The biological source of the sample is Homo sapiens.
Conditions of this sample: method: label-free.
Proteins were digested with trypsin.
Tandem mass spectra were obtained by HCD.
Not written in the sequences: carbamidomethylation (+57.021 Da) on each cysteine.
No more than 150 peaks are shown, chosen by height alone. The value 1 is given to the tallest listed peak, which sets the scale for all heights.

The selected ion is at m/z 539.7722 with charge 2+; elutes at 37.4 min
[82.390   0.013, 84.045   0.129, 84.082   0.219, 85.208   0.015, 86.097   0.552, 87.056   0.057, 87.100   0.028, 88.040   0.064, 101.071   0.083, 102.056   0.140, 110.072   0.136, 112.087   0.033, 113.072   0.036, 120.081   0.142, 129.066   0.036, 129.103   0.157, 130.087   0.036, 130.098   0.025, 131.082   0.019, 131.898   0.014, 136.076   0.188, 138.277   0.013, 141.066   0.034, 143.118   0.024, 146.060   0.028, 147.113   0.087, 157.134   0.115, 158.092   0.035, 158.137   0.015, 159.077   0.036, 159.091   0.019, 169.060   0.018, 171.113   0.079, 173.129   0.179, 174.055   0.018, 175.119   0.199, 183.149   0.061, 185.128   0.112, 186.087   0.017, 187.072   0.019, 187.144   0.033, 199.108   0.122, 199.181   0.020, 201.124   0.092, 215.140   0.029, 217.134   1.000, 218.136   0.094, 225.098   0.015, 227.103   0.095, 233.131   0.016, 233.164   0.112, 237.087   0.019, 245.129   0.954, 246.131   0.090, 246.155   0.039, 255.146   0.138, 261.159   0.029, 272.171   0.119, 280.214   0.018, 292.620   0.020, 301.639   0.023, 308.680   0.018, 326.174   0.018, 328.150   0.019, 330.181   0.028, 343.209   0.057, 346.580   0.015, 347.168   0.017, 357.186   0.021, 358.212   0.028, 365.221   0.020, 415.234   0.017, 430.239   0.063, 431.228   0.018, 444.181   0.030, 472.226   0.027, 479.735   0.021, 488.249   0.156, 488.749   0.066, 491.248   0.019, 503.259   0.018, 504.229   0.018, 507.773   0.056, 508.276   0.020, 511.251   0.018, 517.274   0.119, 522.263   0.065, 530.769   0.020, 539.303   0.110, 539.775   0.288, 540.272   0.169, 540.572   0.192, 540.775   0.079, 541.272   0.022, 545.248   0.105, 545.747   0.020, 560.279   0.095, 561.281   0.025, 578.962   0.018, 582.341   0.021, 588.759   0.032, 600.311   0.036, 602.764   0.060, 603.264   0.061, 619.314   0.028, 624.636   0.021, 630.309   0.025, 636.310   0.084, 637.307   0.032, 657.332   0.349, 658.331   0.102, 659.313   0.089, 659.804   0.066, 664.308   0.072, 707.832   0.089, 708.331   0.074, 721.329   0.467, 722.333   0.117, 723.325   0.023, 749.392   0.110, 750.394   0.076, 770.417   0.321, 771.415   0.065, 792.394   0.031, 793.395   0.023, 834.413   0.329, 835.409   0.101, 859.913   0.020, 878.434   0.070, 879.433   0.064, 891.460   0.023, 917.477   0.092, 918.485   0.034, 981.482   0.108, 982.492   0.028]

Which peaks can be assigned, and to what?
217.134: a2+ | 245.129: b2+ | 86.097: imm L/I | 721.329: y7+ | 657.332: y7-CH4SO+ | 834.413: y8+ | 770.417: y8-CH4SO+ | 175.119: y1+ | 120.081: imm F | 255.146: y2-NH3+ | 517.274: y5+ | 272.171: y2+ | 722.333: y7+ iso1 | 233.164: FI-CO internal | 981.482: y9+ | 658.331: y7-CH4SO+ iso1 | 835.409: y8+ iso1 | 218.136: a2+ iso1 | 917.477: y9-CH4SO+ | 246.131: b2+ iso1 | 171.113: IG internal | 664.308: y6+ | 771.415: y8-CH4SO+ iso1 | 430.239: y4+ | 343.209: y3+ | 507.773: prec-CH4SO++ | 159.077: SA internal | 600.311: y6-CH4SO+ | 158.092: y1-NH3+ | 918.485: y9-CH4SO+ iso1 | 141.066: SA-H2O internal | 112.087: imm R-NH3 | 261.159: FI internal | 982.492: y9+ iso1 | 358.212: b3+ | 87.100: imm L/I iso1 | 143.118: IG-CO internal | 508.276: prec-CH4SO++ iso1 | 530.769: prec-H2O++ | 131.082: SA-CO internal | 491.248: y9++ | 415.234: b4+

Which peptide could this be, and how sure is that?
PFIGM(ox)SSAPR (prob. 0.99)

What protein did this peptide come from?
Chromodomain-helicase-DNA-binding protein 7 (CHD7, Q9P2D1), residues 460 to 469.

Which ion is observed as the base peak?
At m/z 217.134 the ion is a2+, which denotes the first 2 residues (PF), charge 1+, minus CO.

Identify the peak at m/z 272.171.
m/z 272.171, ion y2+, the last 2 residues (PR), charge 1+.